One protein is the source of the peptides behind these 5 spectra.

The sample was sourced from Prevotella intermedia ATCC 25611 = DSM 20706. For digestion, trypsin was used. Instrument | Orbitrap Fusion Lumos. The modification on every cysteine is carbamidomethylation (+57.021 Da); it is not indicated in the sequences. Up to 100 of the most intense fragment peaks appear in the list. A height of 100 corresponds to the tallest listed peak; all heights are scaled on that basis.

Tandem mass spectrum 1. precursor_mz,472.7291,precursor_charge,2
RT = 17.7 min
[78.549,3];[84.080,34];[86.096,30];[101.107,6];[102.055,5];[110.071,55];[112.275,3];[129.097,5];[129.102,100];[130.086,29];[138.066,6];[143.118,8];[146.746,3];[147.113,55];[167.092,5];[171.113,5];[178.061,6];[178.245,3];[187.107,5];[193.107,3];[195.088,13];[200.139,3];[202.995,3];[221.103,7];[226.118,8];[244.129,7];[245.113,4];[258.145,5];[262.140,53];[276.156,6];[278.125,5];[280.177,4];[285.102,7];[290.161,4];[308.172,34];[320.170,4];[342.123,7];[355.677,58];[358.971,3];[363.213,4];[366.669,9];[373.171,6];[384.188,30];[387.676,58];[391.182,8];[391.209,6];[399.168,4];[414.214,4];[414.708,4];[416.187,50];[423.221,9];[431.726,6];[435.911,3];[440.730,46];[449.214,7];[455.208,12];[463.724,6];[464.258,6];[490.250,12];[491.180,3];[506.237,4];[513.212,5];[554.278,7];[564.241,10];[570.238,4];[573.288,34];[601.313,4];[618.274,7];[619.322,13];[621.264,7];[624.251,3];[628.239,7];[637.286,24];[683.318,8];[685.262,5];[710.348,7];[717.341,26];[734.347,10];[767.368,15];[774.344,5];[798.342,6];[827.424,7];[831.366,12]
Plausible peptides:
1. LGHM(ox)VEDK 99%
Interpreted peaks:
84.080  imm(K-NH3)
86.096  imm(L/I)
101.107  imm(K)
102.055  imm(E)
110.071  imm(H)
129.102  y1-H2O
130.086  y1-NH3
143.118  a2
147.113  y1
167.092  int GH-CO
171.113  b2
195.088  int GH
244.129  y2-H2O
245.113  y2-NH3
262.140  y2
280.177  a3
285.102  int HM(ox)
290.161  b3-H2O
308.172  b3
342.123  int GHM(ox)
355.677  y6-CH4SO 2+
373.171  y3-H2O
384.188  y7-CH4SO 2+
387.676  y6 2+
391.182  y3
391.209  b4-CH4SO
416.187  y7 2+
440.730  precursor-CH4SO 2+
455.208  b4
463.724  precursor-H2O 2+
490.250  y4
491.180  int M(ox)VED
513.212  int HM(ox)VE
554.278  b5
573.288  y5-CH4SO
619.322  b6-CH4SO
637.286  y5
683.318  b6
710.348  y6-CH4SO
734.347  b7-CH4SO
767.368  y7-CH4SO
774.344  y6
798.342  b7
831.366  y7

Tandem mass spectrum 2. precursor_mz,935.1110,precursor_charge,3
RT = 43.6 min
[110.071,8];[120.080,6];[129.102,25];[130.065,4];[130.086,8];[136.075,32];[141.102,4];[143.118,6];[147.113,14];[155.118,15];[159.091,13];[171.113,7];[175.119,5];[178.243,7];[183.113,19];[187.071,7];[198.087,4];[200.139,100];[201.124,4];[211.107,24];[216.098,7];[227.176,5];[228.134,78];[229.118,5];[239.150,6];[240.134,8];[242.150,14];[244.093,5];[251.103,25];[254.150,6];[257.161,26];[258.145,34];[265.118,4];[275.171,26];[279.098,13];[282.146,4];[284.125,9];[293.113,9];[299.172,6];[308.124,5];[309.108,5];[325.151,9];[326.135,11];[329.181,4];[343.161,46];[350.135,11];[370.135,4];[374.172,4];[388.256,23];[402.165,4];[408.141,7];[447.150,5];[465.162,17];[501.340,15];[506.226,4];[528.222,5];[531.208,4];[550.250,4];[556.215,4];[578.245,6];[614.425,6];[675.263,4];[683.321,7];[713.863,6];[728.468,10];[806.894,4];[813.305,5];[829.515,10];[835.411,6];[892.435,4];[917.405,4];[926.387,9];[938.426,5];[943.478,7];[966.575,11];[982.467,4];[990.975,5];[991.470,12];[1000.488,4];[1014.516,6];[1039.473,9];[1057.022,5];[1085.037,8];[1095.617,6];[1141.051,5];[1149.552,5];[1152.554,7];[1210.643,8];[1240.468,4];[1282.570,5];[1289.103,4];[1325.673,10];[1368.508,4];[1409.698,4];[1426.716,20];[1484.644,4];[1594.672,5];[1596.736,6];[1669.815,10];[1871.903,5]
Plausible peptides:
1. NLDYEGIQSNGWTDDEHTNLLIQK 99%
Interpreted peaks:
110.071  imm(H)
129.102  y1-H2O
130.086  y1-NH3
136.075  imm(Y)
143.118  int GI-CO
147.113  y1
159.091  imm(W)
171.113  int GI
187.071  int EG
198.087  int QS-H2O
200.139  a2
201.124  int LD-CO
211.107  b2-NH3
216.098  int QS
227.176  int LL
228.134  b2
229.118  int LD
242.150  int IQ
251.103  int DY-CO
257.161  y2-H2O
258.145  y2-NH3
265.118  int YE-CO
275.171  y2
279.098  int DY
293.113  int YE
299.172  int GIQ
325.151  b3-H2O
326.135  b3-NH3
329.181  int IQS
343.161  b3
350.135  int YEG
388.256  y3
408.141  int DYE
465.162  int DYEG
501.340  y4
506.226  b4
614.425  y5
675.263  b6-NH3
713.863  y12 2+
728.468  y6
829.515  y7
835.411  y14 2+
892.435  y15 2+
966.575  y8
990.975  y17-H2O 2+
991.470  y17-NH3 2+
1085.037  y19 2+
1095.617  y9
1149.552  y20 2+
1210.643  y10
1325.673  y11
1409.698  y12-NH3
1426.716  y12
1669.815  y14

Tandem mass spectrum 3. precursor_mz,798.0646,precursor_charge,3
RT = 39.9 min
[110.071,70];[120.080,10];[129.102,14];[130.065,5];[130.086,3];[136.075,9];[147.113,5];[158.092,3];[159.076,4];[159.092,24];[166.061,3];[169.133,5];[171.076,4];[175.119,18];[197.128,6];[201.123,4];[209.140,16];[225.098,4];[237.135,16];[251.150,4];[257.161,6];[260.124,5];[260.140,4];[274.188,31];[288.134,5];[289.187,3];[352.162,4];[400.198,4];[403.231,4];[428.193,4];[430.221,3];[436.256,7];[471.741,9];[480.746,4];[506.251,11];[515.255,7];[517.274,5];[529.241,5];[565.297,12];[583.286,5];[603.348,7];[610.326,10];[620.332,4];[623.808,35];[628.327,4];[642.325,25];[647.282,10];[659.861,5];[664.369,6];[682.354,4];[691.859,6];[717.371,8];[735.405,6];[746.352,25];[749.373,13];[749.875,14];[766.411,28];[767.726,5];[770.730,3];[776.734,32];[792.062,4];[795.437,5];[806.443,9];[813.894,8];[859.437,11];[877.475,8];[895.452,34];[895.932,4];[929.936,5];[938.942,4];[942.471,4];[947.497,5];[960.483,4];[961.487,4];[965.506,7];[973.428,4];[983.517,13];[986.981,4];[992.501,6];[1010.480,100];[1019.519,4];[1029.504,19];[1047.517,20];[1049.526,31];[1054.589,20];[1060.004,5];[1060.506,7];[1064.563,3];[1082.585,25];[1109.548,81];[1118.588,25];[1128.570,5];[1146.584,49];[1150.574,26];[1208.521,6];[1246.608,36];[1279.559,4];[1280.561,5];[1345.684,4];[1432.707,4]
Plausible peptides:
1. M(ox)VREDVLTSVHVDEYSLEVR 99%
Interpreted peaks:
110.071  imm(H)
136.075  imm(Y)
158.092  y1-NH3
175.119  y1
201.123  int SL
209.140  int VH-CO
237.135  int VH
257.161  y2-NH3
274.188  y2
352.162  int HVD
403.231  y3
430.221  b7 2+
471.741  b8-H2O 2+
480.746  b8 2+
515.255  b9-H2O 2+
583.286  b5-CH4SO
603.348  y5
623.808  y10 2+
642.325  b11 2+
647.282  b5
682.354  b6-CH4SO
691.859  b12 2+
746.352  b6
749.373  b13 2+
749.875  b13 2+ iso1
766.411  y6
776.734  precursor-CH4SO 3+
792.062  precursor-H2O 3+
795.437  b7-CH4SO
813.894  b14 2+
859.437  b7
895.452  y7
929.936  b16-H2O 2+
938.942  b16 2+
942.471  b8-H2O
960.483  b8
961.487  b8 iso1
983.517  b9-CH4SO
1010.480  y8
1019.519  a9
1029.504  b9-H2O
1047.517  b9
1060.004  b18 2+
1060.506  b18 2+ iso1
1082.585  b10-CH4SO
1109.548  y9
1118.588  a10
1128.570  b10-H2O
1146.584  b10
1246.608  y10
1345.684  y11
1432.707  y12

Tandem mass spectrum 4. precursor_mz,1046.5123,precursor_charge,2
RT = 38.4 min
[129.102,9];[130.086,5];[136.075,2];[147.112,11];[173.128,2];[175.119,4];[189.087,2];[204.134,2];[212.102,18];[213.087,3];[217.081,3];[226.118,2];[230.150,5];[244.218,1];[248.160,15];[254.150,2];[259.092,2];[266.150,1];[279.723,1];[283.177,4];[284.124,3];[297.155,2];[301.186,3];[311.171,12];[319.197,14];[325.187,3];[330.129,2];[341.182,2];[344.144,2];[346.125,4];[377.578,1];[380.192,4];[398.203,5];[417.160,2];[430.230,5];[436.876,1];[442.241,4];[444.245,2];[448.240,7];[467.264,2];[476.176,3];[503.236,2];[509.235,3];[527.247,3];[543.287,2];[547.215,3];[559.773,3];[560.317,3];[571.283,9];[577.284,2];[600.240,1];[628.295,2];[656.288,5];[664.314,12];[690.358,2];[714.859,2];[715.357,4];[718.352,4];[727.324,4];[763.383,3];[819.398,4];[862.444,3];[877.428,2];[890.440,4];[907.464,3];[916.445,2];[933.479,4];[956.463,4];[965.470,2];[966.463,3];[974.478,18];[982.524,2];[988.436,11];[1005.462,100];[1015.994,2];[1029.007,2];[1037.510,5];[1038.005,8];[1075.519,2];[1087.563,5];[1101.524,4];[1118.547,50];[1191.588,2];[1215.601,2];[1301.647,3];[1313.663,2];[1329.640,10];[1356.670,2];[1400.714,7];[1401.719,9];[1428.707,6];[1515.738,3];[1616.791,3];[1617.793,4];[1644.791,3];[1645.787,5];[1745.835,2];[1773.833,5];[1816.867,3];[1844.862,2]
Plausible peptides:
1. RGVEEFTADIPNVSEEATK 99%
Interpreted peaks:
129.102  y1-H2O
130.086  y1-NH3
147.112  y1
189.087  int SE-CO
212.102  int PN
217.081  int SE
230.150  y2-H2O
248.160  y2
259.092  int EE
301.186  y3-H2O
311.171  int PNV
319.197  y3
325.187  int IPN
330.129  int EEA
346.125  int SEE
398.203  int PNVS
417.160  int SEEA
430.230  y4-H2O
442.241  b4
448.240  y4
503.236  b9 2+
527.247  int PNVSE
543.287  a5
559.773  b10 2+
571.283  b5
577.284  y5
656.288  int PNVSEE
664.314  y6
690.358  a6
714.859  b13 2+
718.352  b6
763.383  y7
819.398  b7
862.444  a8
877.428  y8
890.440  b8
956.463  y9-H2O
974.478  y9
988.436  b9-NH3
1005.462  b9
1037.510  precursor-H2O 2+
1038.005  precursor-NH3 2+
1087.563  y10
1101.524  b10-NH3
1118.547  b10
1215.601  b11
1301.647  a12
1329.640  b12
1356.670  y13-H2O
1400.714  a13
1401.719  a13 iso1
1428.707  b13
1515.738  b14
1616.791  a15
1617.793  a15 iso1
1644.791  b15
1645.787  b15 iso1
1745.835  a16
1773.833  b16
1816.867  a17
1844.862  b17

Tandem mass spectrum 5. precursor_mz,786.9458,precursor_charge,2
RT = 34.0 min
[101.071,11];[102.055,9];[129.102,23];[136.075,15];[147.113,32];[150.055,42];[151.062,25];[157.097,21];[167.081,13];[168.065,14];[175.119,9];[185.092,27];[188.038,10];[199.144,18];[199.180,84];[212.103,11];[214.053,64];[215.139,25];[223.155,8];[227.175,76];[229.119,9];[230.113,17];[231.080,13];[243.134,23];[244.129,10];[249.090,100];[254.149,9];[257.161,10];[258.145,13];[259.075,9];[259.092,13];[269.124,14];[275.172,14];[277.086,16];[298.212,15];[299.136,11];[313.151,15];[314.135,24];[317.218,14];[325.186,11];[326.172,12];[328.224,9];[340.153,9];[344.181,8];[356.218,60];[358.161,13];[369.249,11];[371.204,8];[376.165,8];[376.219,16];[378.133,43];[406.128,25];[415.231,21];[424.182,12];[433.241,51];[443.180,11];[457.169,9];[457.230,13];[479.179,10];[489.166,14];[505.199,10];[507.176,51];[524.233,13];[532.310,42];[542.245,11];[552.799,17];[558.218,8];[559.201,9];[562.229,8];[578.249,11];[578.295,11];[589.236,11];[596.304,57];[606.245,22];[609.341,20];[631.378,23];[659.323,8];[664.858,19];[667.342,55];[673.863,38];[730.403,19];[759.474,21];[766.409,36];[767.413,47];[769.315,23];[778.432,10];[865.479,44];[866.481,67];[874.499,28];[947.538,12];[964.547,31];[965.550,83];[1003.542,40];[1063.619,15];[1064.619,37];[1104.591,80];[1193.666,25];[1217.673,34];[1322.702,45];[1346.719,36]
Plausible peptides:
1. LLELTEDKVSQGIK 99%
Interpreted peaks:
101.071  imm(Q)
102.055  imm(E)
129.102  y1-H2O
147.113  y1
199.180  a2
227.175  b2
317.218  y3
326.172  int ELT-H2O
328.224  a3
344.181  int ELT
356.218  b3
532.310  y5
552.799  y10 2+
609.341  y11 2+
631.378  y6
664.858  y12-H2O 2+
673.863  y12 2+
730.403  y13 2+
759.474  y7
778.432  precursor-NH3 2+
874.499  y8
1003.542  y9
1104.591  y10
1217.673  y11
1346.719  y12
Probably mixed in: TM(ox)EEVVVVAYGTQK (2+, m/z 785.39): b2 249.090, y2 275.172, y3 376.219, b3 378.133, y4 433.241, b4 507.176, y5 596.304, b5 606.245, y6 667.342, y7 766.409, y8 865.479, y9 964.547, y10 1063.619

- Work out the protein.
  DNA-directed RNA polymerase subunit beta (rpoB, A0A2D3LHQ5).

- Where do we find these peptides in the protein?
  MVREDVLTSVHVDEYSLEVR (788-807), RGVEEFTADIPNVSEEATK (811-829), LLELTEDKVSQGIK (939-952), NLDYEGIQSNGWTDDEHTNLLIQK (973-996), LGHMVEDK (1164-1171).

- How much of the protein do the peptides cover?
  The peptides cover 85 of the 1269 residues, i.e. 7%.